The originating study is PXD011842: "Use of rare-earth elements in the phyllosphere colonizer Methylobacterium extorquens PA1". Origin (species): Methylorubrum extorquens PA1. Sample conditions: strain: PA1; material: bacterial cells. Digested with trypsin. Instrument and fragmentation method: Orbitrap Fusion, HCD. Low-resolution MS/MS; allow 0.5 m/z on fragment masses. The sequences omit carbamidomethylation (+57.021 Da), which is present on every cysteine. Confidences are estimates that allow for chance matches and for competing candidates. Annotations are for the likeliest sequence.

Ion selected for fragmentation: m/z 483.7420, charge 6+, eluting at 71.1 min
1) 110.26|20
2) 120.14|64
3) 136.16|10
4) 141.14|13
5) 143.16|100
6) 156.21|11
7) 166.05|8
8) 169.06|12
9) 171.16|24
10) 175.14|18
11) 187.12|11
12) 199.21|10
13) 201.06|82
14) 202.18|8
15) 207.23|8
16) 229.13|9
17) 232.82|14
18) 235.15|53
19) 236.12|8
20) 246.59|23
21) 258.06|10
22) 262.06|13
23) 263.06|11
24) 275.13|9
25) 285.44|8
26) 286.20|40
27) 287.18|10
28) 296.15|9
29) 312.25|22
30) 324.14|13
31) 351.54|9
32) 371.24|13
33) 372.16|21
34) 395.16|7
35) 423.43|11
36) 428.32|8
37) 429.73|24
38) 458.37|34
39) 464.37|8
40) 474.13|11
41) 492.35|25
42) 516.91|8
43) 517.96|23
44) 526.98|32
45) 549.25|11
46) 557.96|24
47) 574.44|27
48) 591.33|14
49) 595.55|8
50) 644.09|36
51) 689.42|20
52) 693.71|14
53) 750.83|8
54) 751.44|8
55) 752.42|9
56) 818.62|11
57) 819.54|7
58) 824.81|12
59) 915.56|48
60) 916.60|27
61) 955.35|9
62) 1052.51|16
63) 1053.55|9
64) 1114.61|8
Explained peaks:
imm(H) 110.26
imm(F) 120.14
imm(Y) 136.16
a2 143.16
b2 171.16
y1 175.14
b3 286.20
y2 312.25
a4 371.24
y7 2+ 458.37
y8 2+ 526.98
y4 574.44
y9 2+ 595.55
y10 2+ 644.09
y5 689.42
y12 2+ 750.83
y7 915.56
y7 isotope 916.60
y15 2+ 955.35
y8 1052.51
y8 isotope 1053.55
Candidate: GLDIPAVSHVFNFDVPHHPEDYVHR
Match probability: 0.99
Precursor error: +1.3 ppm; Bonds covered: 12 of 24; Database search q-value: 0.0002; Residues the ladder does not order: G1-L2, I4-V10, F11-F13, D14-V15, P19-E20, Y22-V23